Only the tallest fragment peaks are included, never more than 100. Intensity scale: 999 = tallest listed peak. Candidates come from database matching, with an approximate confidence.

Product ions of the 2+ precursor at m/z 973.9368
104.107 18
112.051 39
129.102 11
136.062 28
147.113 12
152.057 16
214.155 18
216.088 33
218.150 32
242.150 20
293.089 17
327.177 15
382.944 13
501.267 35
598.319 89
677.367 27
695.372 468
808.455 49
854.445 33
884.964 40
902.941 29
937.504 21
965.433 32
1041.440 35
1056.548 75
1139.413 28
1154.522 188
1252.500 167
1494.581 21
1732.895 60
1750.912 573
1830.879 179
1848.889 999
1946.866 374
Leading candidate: RTSAS[+79.9663]FS[+79.9663]IELPPPGEAK (0.55); or RTS[+79.9663]ASFS[+79.9663]IELPPPGEAK (0.15); or RTS[+79.9663]AS[+79.9663]FSIELPPPGEAK (0.10); or RT[+79.9663]SASFS[+79.9663]IELPPPGEAK (0.05)
Localization is not certain.
Matched peaks for the leading candidate:
ion	m/z
y1-H2O	129.102
y1	147.113
y2	218.150
b3-H2O	327.177
y5	501.267
y6	598.319
y7-H2O	677.367
y7	695.372
y8	808.455
y9	937.504
b9-H3PO4	1041.440
b9	1139.413
b10-H3PO4	1154.522
b10	1252.500
precursor	1946.866

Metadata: Organism of origin: Exaiptasia diaphana. The sample: material: whole anemones; extract: TiO2 phosphopeptide enrichment after high pH fractionation. The sample was digested using trypsin. Processing: isotope clusters collapsed and converted to charge 1; other peaks left as measured.